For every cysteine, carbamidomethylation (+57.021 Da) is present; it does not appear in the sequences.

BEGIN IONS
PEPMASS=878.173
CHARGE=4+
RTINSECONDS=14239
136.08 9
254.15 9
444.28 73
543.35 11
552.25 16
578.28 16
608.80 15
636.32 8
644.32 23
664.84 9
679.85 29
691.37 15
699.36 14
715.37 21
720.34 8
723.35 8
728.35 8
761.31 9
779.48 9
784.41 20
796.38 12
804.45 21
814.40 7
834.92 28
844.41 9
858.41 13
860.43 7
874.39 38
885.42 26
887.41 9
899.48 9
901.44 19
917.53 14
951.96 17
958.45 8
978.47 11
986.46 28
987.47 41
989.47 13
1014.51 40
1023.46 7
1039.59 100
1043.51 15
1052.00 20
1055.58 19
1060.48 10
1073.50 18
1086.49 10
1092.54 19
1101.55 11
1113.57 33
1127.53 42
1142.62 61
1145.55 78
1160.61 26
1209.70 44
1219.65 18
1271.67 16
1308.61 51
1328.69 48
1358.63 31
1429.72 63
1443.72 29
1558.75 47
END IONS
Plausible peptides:
  GTLLGQEDPYAYVEATDQETGESFEVHVPLSK [0.99]
Calculated monoisotopic mass: 3508.6522 Da
Share of listed intensity explained: 50%
Bond coverage: 18 of 31
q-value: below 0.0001
Observed mass: 3508.663 Da
Residues the ladder does not order: G1-G5, Q6-E7, P9-A11, D17-Q18, F24-E25, V26-H27, P29-K32
Annotated peaks: imm Y at 136.08 | b3-18 at 254.15 | y4 at 444.28 | y5 at 543.35 | y12^2+ at 664.84 | b7 at 699.36 | y13^2+ at 715.37 | y7 at 779.48 | b8-18 at 796.38 | b8 at 814.40 | y15-18^2+ at 834.92 | y16^2+ at 901.44 | y17^2+ at 951.96 | y18-18^2+ at 978.47 | y18^2+ at 987.47 | y27^3+ at 1023.46 | y19^2+ at 1052.00 | y9 at 1055.58 | y20-18^2+ at 1092.54 | b11-18 at 1127.53 | y10 at 1142.62 | b11 at 1145.55 | y11 at 1271.67 | b12 at 1308.61 | y12 at 1328.69 | y13 at 1429.72 | y14 at 1558.75

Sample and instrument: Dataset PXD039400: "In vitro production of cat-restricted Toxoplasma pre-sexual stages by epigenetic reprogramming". Species in the dataset: Homo sapiens and Toxoplasma gondii RH. Sample conditions: strain: RH AP2XII-1 mAID / AP2XI-2 mAID; material: infected human foreskin fibroblast cells; genotype: AP2XII-1 and AP2XI-2 conditional double knockdown (auxin-inducible degron); treatment: indole-3-acetic acid (AP2 depletion); time: 48 h; medium: DMEM with 10% fetal bovine serum. Cleavage enzyme: trypsin. Source instrument: Q Exactive HF.